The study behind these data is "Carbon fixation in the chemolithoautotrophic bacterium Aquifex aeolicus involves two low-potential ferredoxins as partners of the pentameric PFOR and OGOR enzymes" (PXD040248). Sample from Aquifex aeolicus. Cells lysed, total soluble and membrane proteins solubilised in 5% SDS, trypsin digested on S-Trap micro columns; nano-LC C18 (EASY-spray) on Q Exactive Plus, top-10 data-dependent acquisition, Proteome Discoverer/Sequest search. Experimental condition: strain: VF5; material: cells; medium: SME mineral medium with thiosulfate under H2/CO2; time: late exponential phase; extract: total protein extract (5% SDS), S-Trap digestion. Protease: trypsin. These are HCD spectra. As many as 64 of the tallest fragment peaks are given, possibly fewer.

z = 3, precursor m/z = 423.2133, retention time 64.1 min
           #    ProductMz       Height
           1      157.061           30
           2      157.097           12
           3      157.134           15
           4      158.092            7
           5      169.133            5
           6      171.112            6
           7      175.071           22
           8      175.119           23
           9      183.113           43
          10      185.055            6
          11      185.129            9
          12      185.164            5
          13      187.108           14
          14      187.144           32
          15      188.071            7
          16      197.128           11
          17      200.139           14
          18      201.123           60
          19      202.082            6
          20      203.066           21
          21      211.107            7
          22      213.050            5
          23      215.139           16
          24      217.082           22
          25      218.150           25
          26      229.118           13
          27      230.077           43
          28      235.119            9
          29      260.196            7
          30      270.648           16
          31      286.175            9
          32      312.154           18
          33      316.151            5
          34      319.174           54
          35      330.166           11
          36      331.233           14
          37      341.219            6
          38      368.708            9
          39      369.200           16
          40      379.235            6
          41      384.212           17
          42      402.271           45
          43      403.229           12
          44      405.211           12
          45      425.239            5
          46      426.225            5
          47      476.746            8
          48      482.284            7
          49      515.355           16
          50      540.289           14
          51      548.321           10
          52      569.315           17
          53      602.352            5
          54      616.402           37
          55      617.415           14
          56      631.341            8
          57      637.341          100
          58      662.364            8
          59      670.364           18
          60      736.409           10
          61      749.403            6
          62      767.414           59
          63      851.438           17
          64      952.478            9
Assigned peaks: {"175.119": "y1", "403.229": "y3", "540.289": "y4", "270.648": "y4^2", "637.341": "y5", "319.174": "y5^2", "736.409": "y6", "368.708": "y6^2", "851.438": "y7", "426.225": "y7^2", "952.478": "y8", "476.746": "y8^2", "203.066": "b2", "316.151": "b3", "158.092": "y1-17", "185.055": "b2-18", "175.071": "a2", "312.154": "internal DVP", "330.166": "internal DLT"}
What it could be:
- SDLTDVPHVER: confident
Molecular formula: C53H86N16O20
Theoretical neutral mass: 1266.6204 Da
Error: -1.9 ppm
Backbone bonds with an ion: 8 of 10
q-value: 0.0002
Protein match: Acetolactate synthase small subunit (ilvH, O67703)
Organism: Aquifex aeolicus
Termini: one end was not made by the enzyme
Order not shown by the fragments: S1-D2, V9-E10